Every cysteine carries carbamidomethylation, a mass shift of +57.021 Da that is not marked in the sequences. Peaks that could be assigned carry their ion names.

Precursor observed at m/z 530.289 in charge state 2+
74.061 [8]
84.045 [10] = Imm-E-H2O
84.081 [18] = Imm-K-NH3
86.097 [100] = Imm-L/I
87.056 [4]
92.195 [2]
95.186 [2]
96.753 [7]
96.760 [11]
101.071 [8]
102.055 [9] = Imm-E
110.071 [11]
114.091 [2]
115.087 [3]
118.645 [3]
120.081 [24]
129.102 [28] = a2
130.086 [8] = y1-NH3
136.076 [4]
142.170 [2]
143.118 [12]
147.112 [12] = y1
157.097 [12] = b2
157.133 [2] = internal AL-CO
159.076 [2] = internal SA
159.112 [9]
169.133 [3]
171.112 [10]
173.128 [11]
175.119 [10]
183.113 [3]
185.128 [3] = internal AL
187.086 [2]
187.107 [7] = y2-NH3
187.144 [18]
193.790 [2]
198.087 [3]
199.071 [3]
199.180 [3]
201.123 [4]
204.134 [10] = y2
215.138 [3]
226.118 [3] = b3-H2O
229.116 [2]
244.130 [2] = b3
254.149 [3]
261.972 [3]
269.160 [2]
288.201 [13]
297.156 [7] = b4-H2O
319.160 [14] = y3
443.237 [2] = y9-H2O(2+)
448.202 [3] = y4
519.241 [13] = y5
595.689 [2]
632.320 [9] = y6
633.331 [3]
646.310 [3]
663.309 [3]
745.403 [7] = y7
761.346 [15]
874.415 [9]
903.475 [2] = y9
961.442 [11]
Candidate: VGSALLAEN[Deamidated]GK
Estimated confidence: secure, 99%
Other contenders: n/a
Mods: deamidation on N9
Molecular formula: C45H78N12O17
Monoisotopic mass: 1058.5608 Da
Matched intensity: 53%
Source protein: Cytidine deaminase (TRIADDRAFT_27098, B3RZD2)
Location: 49-59
Measured neutral mass: 1058.563 Da
Order taken from the database: V1-G2

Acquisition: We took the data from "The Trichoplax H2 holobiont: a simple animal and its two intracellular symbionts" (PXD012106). The sample was taken from Trichoplax sp. H2. Sample conditions: material: whole animals. For digestion, trypsin was used. Note that the data were acquired on Q Exactive with HCD fragmentation.